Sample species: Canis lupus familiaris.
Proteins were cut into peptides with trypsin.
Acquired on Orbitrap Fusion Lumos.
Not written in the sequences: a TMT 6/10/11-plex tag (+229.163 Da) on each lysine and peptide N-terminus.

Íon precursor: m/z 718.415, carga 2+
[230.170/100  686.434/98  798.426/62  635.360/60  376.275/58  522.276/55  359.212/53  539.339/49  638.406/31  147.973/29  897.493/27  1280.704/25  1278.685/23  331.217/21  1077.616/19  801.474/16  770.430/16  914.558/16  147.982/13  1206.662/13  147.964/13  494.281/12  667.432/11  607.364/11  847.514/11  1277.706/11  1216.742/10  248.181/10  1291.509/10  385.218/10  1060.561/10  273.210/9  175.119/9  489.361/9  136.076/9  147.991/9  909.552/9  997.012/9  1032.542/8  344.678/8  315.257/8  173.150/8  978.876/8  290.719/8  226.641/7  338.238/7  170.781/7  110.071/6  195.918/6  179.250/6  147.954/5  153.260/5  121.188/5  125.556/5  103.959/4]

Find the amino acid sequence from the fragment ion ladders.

Precursor neutral mass is 1434.815 Da (m/z 718.415, charge state 2+).

Take water plus a proton (19.018) as the start and read the y series from the C-terminus:
y1 376.275: +357.257 = K(+229.16)
y2 539.339: +163.064 = Y
y3 638.406: +99.067 = V
y4 801.474: +163.068 = Y
y5 914.558: +113.084 = L/I
y6 1077.616: +163.058 = Y
Delta mass, final y ion to intact peptide (MH+): 358.21 = E with the terminal +229.16

b ladder, starting at 1.007 for a proton, read from the N-terminus:
b1 359.212: +358.205 = E with the terminal +229.16
b2 522.276: +163.064 = Y
b3 635.360: +113.084 = L/I
b4 798.426: +163.066 = Y
b5 897.493: +99.067 = V
b6 1060.561: +163.068 = Y
Spacing between the final b ion and MH+ minus water: 357.25 = K(+229.16)

Sequence matched: EYLYVYK (theoretical mass 1434.816 Da). The ladders do not distinguish L from I.

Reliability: 99%
Ions assigned: y1 at 376.275, y2 at 539.339, y3 at 638.406, y4 at 801.474, y5 at 914.558, y6 at 1077.616, b1 at 359.212, b2 at 522.276, b3 at 635.360, b4 at 798.426, b5 at 897.493, b6 at 1060.561, a1 at 331.217, a2 at 494.281, a3 at 607.364, a4 at 770.430, immonium Y at 136.076, tag ion at 230.170